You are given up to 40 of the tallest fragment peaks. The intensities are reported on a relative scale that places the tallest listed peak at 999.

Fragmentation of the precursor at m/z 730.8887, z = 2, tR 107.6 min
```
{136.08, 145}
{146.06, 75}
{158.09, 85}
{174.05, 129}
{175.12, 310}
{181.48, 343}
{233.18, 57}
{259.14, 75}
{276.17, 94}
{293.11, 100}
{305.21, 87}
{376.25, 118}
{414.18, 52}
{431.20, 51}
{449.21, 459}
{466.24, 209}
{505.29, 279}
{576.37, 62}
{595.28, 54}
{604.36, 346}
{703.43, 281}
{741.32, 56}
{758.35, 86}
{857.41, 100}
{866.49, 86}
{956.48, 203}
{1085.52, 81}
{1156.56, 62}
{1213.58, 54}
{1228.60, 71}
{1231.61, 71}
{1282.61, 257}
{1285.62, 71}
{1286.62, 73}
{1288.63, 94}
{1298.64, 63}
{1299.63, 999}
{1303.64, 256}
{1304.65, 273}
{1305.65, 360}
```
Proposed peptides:
1. (tmtpro)-AEVVYEW(kyn)TR, probability 90%
PTMs: a TMTpro tag on the N-terminus and oxidation to kynurenine on W7
Theoretical neutral mass: 1459.7632 Da
Intensity explained: 49%
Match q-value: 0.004
Observed mass: 1459.763 Da
Order not fixed by the main ion series: none
Annotated peaks: 136.08 = imm. Y, 158.09 = y1-NH3+, 175.12 = y1+, 259.14 = y2-NH3+, 276.17 = y2+, 293.11 = int YE, 305.21 = intact tag, 376.25 = b1+, 449.21 = y3-NH3+, 466.24 = y3+, 505.29 = b2+, 576.37 = a3+, 595.28 = y4+, 604.36 = b3+, 703.43 = b4+, 741.32 = y5-NH3+, 758.35 = y5+, 857.41 = y6+, 866.49 = b5+, 956.48 = y7+, 1085.52 = y8+

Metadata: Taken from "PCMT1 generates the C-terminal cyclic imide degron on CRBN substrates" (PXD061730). Species in the dataset: Homo sapiens and Mus musculus. Sample conditions: run type: fraction series; material: hippocampus; tmt channels: wild type and Crbn knockout mice (4 each); fraction: 7. The peptides come from proteins digested with trypsin. MS2 spectra: HCD, acquired on Orbitrap Eclipse.